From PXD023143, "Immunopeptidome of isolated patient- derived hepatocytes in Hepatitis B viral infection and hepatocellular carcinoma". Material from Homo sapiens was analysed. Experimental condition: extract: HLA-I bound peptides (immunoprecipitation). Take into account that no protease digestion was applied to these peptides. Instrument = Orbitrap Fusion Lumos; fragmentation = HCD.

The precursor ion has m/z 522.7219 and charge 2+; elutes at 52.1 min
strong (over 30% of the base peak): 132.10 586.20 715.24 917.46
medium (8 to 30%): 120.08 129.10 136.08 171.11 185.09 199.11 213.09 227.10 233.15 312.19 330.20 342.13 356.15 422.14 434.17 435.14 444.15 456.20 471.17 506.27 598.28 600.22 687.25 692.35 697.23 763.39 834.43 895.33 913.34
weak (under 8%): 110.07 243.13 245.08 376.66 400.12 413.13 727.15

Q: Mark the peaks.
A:
m/z 132.10: y1
m/z 233.15: y2
m/z 330.20: y3
m/z 213.09: b2
m/z 342.13: b3
m/z 471.17: b4
m/z 586.20: b5
m/z 715.24: b6
m/z 913.34: b8
m/z 312.19: y3-H2O
m/z 697.23: b6-H2O
m/z 895.33: b8-H2O
m/z 185.09: a2
m/z 687.25: a6
m/z 171.11: internal PT-CO
m/z 199.11: internal PT
m/z 227.10: internal PE
m/z 245.08: internal ED
m/z 356.15: internal PEE
m/z 600.22: internal PEEDE

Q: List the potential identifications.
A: DPEEDEPTL
Estimated probability: 99%
Also possible: none found

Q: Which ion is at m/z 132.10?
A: m/z 132.10 is identified as y1, representing the last residue (L), charge 1+.

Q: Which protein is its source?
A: Serine/threonine-protein phosphatase 2A 56 kDa regulatory subunit alpha isoform (PPP2R5A, Q15172), residues 144 to 152 (other genes whose proteins hold it: 3).

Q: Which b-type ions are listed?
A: b2, b3, b4, b5, b6 and b8.

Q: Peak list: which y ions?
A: y1, y2 and y3.